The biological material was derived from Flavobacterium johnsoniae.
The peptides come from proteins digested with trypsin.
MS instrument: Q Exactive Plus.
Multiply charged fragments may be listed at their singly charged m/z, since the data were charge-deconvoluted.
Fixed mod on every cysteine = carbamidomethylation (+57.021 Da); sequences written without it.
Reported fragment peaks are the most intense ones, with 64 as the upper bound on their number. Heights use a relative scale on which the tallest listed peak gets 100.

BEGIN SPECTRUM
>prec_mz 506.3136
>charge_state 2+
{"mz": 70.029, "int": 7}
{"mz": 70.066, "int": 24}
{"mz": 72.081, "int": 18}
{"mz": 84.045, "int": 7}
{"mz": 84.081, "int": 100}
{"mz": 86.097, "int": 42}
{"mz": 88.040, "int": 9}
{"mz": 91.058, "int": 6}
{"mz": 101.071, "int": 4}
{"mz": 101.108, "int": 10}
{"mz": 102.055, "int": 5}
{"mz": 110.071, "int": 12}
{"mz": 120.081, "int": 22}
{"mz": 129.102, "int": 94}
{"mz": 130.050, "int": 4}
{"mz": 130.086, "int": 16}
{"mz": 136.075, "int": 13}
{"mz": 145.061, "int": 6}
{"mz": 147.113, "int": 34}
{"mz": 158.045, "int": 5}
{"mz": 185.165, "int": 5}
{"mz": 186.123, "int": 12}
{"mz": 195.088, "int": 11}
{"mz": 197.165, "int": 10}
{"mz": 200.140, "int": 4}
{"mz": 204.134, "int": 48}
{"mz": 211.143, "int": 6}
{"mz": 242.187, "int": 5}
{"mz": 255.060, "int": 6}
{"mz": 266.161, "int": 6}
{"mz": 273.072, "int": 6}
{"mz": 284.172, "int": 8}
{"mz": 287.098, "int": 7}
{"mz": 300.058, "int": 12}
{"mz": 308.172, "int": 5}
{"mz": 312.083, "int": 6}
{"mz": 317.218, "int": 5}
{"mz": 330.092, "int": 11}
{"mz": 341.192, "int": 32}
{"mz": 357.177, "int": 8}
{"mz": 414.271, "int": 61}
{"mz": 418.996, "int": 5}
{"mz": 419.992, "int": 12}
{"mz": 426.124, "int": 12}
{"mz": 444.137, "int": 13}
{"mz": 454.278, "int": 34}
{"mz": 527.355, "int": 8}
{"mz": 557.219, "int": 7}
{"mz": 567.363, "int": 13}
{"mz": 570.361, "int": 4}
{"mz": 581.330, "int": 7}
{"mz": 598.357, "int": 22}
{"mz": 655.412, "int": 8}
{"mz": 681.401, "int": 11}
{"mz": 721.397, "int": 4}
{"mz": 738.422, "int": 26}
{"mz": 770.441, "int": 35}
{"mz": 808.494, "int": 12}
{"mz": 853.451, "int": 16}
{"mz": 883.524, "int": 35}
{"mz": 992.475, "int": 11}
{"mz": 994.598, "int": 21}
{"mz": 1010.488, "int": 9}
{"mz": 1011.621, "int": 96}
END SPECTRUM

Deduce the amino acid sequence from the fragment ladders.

A neutral mass of 1010.613 Da follows from the precursor at m/z 506.3136 with charge 2+.

Beginning at water plus a proton (19.018), read the y ions from the C-terminus:
y1 147.113: +128.095 = K
y2 204.134: +57.021 = G
y3 317.218: +113.084 = L/I
y4 414.271: +97.053 = P
y5 527.355: +113.084 = L/I
y6 655.412: +128.057 = Q
y7 770.441: +115.029 = D
y8 883.524: +113.083 = L/I
Taking the last y ion from MH+ leaves 128.10 = K

b series, read from the N-terminus, starting from a proton (1.007):
b2 242.187: +241.180 = perhaps K + L/I (order unknown)
b 598.357: +356.170 = a stretch that the mass alone does not identify
b 808.494: +210.137 = perhaps L/I + P (order unknown)
Subtract the last b ion from the whole peptide (MH+, less water): 185.12 = perhaps G + K (order unknown)

Match: KLDQLPIGK, calculated mass 1010.612 Da. These steps cannot tell L from I.

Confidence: very high
Fragment annotation:
- Imm-P, 70.066
- Imm-Q-NH3, 84.045
- Imm-K-NH3, 84.081
- Imm-L/I, 86.097
- Imm-D, 88.040
- Imm-Q, 101.071
- a1, 101.108
- y1-H2O, 129.102
- y1-NH3, 130.086
- y1, 147.113
- y2-H2O, 186.123
- y2, 204.134
- b2, 242.187
- y3, 317.218
- int. LDQ, 357.177
- y4, 414.271
- y5, 527.355
- a5, 570.361
- b5-NH3, 581.330
- b5, 598.357
- y6, 655.412
- y7, 770.441
- b7, 808.494
- y8, 883.524
- precursor, 1011.621